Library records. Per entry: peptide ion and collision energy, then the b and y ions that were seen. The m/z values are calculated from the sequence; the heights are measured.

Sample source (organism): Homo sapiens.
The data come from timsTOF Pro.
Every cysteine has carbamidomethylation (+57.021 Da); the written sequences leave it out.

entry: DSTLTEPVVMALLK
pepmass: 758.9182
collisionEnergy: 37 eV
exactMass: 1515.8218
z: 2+
x: [373.281, 444.318, 518.246, 575.359, 647.288, 674.427, 870.548, 999.591, 1100.638]
height: [68, 71, 40, 39, 32, 43, 100, 51, 34]
assignment: ["y3", "y4", "b5", "y5", "b6", "y6", "y8", "y9", "y10"]

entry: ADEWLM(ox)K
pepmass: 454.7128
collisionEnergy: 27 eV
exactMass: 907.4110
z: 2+
x: [294.148, 316.114, 407.232, 593.312, 722.354, 837.381]
height: [100, 36, 45, 49, 46, 46]
assignment: ["y2", "b3", "y3", "y4", "y5", "y6"]

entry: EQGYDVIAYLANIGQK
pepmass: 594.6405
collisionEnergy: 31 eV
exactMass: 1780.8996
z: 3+
x: [275.171, 332.193, 445.277, 559.320, 593.220, 630.357, 692.289, 743.441, 805.373, 876.410, 906.504, 977.541, 1039.473]
height: [57, 37, 62, 54, 80, 100, 57, 46, 26, 46, 39, 62, 36]
assignment: ["y2", "y3", "y4", "y5", "b5", "y6", "b6", "y7", "b7", "b8", "y8", "y9", "b9"]

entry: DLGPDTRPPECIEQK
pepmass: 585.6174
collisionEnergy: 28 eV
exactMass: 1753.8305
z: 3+
x: [286.140, 517.298, 578.793, 629.316, 686.830, 735.356, 755.368, 763.867, 903.424, 1000.477, 1078.516]
height: [54, 39, 58, 39, 76, 72, 54, 100, 26, 37, 4]
assignment: ["b3", "y4", "y9^2", "y10^2", "y11^2", "y12^2", "b7", "y13^2", "y7", "y8", "b10"]

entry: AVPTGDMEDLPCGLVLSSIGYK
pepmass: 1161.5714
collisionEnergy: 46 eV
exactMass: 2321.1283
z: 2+
x: [654.346, 672.302, 866.498, 1029.456, 1293.687, 1406.771]
height: [100, 60, 79, 77, 99, 31]
assignment: ["y6", "b7", "y8", "b10", "y12", "y13"]

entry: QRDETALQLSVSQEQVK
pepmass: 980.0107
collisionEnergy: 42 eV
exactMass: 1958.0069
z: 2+
x: [374.240, 718.373, 942.464, 1017.557, 1241.648, 1585.782]
height: [70, 54, 100, 56, 39, 10]
assignment: ["y3", "y6", "b8", "y9", "b11", "b14"]